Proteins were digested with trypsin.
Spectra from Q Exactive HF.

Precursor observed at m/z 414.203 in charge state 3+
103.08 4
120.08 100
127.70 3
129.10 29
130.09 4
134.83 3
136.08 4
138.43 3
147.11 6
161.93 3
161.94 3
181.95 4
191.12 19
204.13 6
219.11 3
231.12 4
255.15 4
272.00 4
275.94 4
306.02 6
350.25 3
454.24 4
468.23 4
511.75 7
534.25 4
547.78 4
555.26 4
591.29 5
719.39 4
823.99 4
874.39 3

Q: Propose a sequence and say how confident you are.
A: FASSEKHSYGK
Assignment confidence: secure, 99%

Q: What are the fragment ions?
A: y(1) = 147.11 | y(2) = 204.13 | y(4) = 454.24 | y(5) = 591.29 | y(6) = 719.39 | y(8)²⁺ = 468.23 | y(9)²⁺ = 511.75 | b(2) = 219.11 | y(1)-H2O = 129.10 | y(1)-NH3 = 130.09 | a(2) = 191.12 | imm(F) = 120.08 | imm(Y) = 136.08

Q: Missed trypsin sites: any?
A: 1: after K6.

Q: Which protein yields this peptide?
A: Cysteine--tRNA ligase, cytoplasmic (CARS1, P49589), residues 275 to 285.

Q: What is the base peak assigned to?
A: At m/z 120.08: imm(F), corresponding to the immonium ion of phenylalanine.